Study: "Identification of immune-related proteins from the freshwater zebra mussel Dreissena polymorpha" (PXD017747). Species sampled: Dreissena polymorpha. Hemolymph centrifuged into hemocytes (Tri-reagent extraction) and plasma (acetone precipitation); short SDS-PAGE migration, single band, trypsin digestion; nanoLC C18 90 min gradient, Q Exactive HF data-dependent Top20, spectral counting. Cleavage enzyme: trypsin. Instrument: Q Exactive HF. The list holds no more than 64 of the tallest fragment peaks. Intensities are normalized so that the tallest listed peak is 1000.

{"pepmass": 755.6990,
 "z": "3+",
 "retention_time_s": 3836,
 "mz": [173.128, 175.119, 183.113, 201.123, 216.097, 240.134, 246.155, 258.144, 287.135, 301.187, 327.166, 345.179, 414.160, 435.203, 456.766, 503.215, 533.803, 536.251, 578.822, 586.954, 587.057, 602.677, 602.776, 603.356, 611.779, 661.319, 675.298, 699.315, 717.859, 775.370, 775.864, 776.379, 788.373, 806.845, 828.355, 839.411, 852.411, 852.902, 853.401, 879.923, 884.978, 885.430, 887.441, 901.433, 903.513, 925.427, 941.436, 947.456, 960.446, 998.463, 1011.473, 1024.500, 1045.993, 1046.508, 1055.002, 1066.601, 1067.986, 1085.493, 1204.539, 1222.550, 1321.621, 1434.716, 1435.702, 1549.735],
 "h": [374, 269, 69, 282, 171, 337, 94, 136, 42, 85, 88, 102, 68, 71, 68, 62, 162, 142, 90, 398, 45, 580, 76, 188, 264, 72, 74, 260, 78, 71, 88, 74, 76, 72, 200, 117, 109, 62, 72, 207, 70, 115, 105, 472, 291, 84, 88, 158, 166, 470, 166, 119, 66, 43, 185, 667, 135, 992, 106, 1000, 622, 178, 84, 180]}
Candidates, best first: unidentified